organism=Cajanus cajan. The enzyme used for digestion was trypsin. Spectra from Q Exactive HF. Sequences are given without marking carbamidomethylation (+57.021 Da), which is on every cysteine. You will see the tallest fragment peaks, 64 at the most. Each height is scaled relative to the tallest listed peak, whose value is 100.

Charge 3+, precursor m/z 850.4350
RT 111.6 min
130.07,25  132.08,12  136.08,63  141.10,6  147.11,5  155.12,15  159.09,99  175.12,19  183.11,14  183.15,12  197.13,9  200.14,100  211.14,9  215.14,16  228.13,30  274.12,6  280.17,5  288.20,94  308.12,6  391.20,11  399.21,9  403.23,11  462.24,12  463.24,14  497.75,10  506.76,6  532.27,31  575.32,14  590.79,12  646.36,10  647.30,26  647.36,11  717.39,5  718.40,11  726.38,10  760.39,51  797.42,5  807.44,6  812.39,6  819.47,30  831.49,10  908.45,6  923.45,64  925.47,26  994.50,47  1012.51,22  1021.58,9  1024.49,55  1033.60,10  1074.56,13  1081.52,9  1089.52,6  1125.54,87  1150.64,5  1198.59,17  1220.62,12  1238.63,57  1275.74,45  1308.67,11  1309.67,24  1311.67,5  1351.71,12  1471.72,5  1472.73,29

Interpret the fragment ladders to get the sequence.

The precursor sits at m/z 850.4350 with charge 3+, so the neutral mass is 2548.283 Da.

y ladder (C-terminus first), start = water + proton (19.018):
y1 175.12: +156.10 = R
y2 288.20: +113.08 = L/I
y3 403.23: +115.03 = D
y4 532.27: +129.04 = E
y5 647.30: +115.03 = D
y6 760.39: +113.09 = L/I
y7 923.45: +163.06 = Y
y8 1024.49: +101.04 = T
y9 1125.54: +101.05 = T
y10 1238.63: +113.09 = L/I
y11 1351.71: +113.08 = L/I
From the final y ion to the full peptide (MH+): 1197.58 = an unread stretch

b ions read from the N-terminal end; the starting point is a proton (1.007):
b2 211.14: +210.13 = a gap (could be L/I + P, in either order)
b ion 726.38: +515.24 = an unread stretch
b ion 797.42: +71.04 = A
b ion 925.47: +128.05 = Q
b ion 1012.51: +87.04 = S
b ion 1198.59: +186.08 = W
b ion 1311.67: +113.08 = L/I

So far the sequence reads {210.13}{515.24}AQSWLLTTYLDEDLR, with masses in place of the unread parts. L stands for leucine or isoleucine, which have the same mass.

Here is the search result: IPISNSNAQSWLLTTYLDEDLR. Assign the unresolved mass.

IP weighs 210.137, for the gap of 210.13.
ISNSN weighs 515.234, for the gap of 515.24.
Calculated mass 2548.281 Da; observed 2548.283 Da.

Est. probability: 0.99
Fragment matches: 159.09 -> imm. W; 288.20 -> y2+; 1125.54 -> y9+; 923.45 -> y7+; 136.08 -> imm. Y; 1238.63 -> y10+; 1024.49 -> y8+; 760.39 -> y6+; 994.50 -> b10-H2O+; 532.27 -> y4+; 647.30 -> y5+; 925.47 -> b9+; 1012.51 -> b10+; 175.12 -> y1+; 1198.59 -> b11+; 215.14 -> LT internal; 183.15 -> a2+; 1351.71 -> y11+; 1220.62 -> y10-H2O+; 403.23 -> y3+; 726.38 -> b7+; 211.14 -> b2+; 197.13 -> LT-H2O internal; 908.45 -> b9-NH3+; 274.12 -> SW internal; 1311.67 -> b12+; 797.42 -> b8+
Probable second peptide in the scan: NIYSFNELAALWEK (2+), giving 147.11 -> y1+; 228.13 -> b2+; 391.20 -> b3+; 462.24 -> y3+; 575.32 -> y4+; 646.36 -> y5+; 717.39 -> y6+